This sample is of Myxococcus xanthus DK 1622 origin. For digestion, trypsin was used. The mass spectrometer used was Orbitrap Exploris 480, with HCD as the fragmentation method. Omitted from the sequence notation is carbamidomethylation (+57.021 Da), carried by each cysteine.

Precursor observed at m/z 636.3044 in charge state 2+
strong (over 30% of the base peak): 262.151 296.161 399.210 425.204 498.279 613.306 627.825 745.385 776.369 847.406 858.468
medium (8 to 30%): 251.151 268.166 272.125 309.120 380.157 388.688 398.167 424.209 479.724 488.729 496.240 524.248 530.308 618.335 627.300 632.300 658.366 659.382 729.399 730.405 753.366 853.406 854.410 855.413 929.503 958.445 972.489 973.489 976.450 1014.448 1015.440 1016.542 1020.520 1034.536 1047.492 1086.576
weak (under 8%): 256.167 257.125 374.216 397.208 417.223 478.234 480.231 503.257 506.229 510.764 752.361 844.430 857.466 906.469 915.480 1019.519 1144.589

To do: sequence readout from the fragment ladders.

The precursor is at m/z 636.3044, its charge is 2+, and its neutral mass is 1270.594 Da.

y series, C-terminal end first, starting from the mass of water plus a proton (19.018):
y2 262.151: +243.133 = a gap, perhaps D + K, or R + S
y3 399.210: +137.059 = H
y4 498.279: +99.069 = V
y5 613.306: +115.027 = D
y6 776.369: +163.063 = Y
y7 847.406: +71.037 = A
y8 976.450: +129.044 = E
y9 1047.492: +71.042 = A
From the end of the y ladder to the whole peptide (MH+): 224.11 = a gap, perhaps H + S

The b ladder begins at 1.007 (a proton) and is read from the N-terminus:
b 296.161: +295.154 = unidentified residues
b 425.204: +129.043 = E
b 496.240: +71.036 = A

Partial sequence: {224.11}AEAYDVH{243.133}.

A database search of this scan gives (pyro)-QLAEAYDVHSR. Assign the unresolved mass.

Gap 224.11 -> (pyro)-QL (224.116)
Gap 243.133 -> SR (243.133)
Calculated mass 1270.594 Da; observed 1270.594 Da.

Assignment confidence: 99%
Explained peaks: 262.151 = y2, 268.166 = a3, 272.125 = int. AEA, 296.161 = b3, 388.688 = y6^2, 397.208 = a4, 399.210 = y3, 424.209 = y7^2, 425.204 = b4, 478.234 = b5-H2O, 479.724 = y8-H2O^2, 488.729 = y8^2, 496.240 = b5, 498.279 = y4, 524.248 = y9^2, 613.306 = y5, 627.300 = prec-H2O^2, 776.369 = y6, 847.406 = y7, 958.445 = y8-H2O, 976.450 = y8, 1047.492 = y9